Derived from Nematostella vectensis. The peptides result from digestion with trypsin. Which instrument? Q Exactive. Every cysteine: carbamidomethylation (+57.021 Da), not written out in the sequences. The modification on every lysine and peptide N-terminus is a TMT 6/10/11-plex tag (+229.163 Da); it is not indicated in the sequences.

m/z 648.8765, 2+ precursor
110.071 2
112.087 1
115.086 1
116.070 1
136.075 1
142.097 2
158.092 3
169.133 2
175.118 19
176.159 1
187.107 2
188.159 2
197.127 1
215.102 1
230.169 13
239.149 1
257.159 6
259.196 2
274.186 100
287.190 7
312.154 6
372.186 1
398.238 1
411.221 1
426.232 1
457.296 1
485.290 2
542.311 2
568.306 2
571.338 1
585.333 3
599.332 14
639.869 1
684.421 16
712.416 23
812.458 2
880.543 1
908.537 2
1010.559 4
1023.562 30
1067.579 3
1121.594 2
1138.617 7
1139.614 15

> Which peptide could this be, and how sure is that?
1. GPTGGIPVDVR (confident, 99%)

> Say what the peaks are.
175.118,y1
274.186,y2
585.333,y5
812.458,y8
1010.559,y10
287.190,b1
485.290,b3
542.311,b4
599.332,b5
712.416,b6
908.537,b8
1023.562,b9
158.092,y1-NH3
257.159,y2-NH3
372.186,y3-NH3
568.306,y5-NH3
259.196,a1
457.296,a3
571.338,a5
684.421,a6
880.543,a8
639.869,precursor-H2O^2
169.133,internal PV-CO
187.107,internal VD-CO
197.127,internal PV
215.102,internal VD
312.154,internal PVD
411.221,internal PVDV
426.232,internal PTGGI
112.087,imm R-NH3
230.169,tag ion